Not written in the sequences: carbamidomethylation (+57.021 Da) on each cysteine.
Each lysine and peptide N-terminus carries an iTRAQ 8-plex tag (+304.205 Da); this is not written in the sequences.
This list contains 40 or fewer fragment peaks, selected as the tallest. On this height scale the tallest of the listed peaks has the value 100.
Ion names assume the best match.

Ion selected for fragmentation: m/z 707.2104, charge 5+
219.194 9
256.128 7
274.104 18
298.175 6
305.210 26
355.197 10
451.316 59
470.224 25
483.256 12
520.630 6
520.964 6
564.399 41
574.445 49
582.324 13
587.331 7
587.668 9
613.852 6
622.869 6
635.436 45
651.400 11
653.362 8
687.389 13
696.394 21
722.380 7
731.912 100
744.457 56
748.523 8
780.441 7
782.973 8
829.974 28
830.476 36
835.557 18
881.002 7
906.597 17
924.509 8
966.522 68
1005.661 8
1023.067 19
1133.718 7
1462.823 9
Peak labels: 451.316 is y_1 +K | 564.399 is y_2 +L | 635.436 is y_3 +A | 748.523 is y_4 +L | 835.557 is y_5 +S | 906.597 is y_6 +A | 1005.661 is y_7 +V | 1133.718 is y_8 +Q | 744.457 is y_12++ | 622.869 is b_9++ | 696.394 is b_10++ +F | 1462.823 is b_11 +A | 731.912 is b_11++ | 780.441 is b_12++ +P | 829.974 is b_13++ +V | 966.522 is b_16++ +TGD | 1023.067 is b_17++ +I | 613.852 is b_9-H2O++ | 687.389 is b_10-H2O++ | 256.128 is int(PSA) | 274.104 is int(TGD) | 298.175 is int(PVT) | 355.197 is int(PVTG) | 470.224 is int(PVTGD) | 483.256 is int(PSAVQ) | 582.324 is int(PSAVQV) | 305.210 is whole tag | 830.476 is b_13++ M+1
Sequence: ILSSIHTSTFAPVTGDIPSAVQVASLALK
Conf.: 0.99
PTMs: only the fixed ones
Cleavages seen: 15 of 28
Protein match: Regulatory proteasome non-atpase subunit 10 (RPN10, B5Y4Y5)
Protein's organism: Phaeodactylum tricornutum
Measured neutral mass: 3531.016 Da
Residues whose order the peaks leave open: I1-T9, T14-D16, P18-V21

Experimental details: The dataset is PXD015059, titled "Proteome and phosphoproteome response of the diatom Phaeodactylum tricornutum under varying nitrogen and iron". This sample is of Phaeodactylum tricornutum origin. Digestion of the proteins employed trypsin. The mass spectrometer was LTQ Orbitrap Velos.